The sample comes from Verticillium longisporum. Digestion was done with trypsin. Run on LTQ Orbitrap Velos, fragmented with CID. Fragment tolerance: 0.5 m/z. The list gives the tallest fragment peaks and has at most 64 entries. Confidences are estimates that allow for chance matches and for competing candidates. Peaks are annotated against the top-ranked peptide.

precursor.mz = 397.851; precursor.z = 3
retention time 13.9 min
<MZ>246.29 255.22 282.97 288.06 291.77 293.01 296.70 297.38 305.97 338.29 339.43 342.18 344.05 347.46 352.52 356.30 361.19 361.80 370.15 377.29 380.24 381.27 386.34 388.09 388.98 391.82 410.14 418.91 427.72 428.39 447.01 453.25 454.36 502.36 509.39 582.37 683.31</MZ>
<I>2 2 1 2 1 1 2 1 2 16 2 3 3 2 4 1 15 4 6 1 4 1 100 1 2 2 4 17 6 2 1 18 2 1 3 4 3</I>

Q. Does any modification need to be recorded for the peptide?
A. Nope.

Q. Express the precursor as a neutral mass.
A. 1190.531 Da, the result of (m/z minus 1.00728) times 3.

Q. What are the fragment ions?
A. [(338.29, "y2"), (453.25, "y3"), (582.37, "y4"), (683.31, "y5"), (342.18, "y5^2"), (370.15, "b7^2"), (427.72, "b8^2"), (296.70, "b6-H2O^2"), (361.19, "b7-H2O^2"), (418.91, "b8-H2O^2"), (454.36, "y3 iso1")]

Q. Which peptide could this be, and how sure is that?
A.
1. SGHVQTEDYR [secure]

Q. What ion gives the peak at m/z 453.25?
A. mz=453.25; ion=y3; description=the last 3 residues (DYR), charge 1+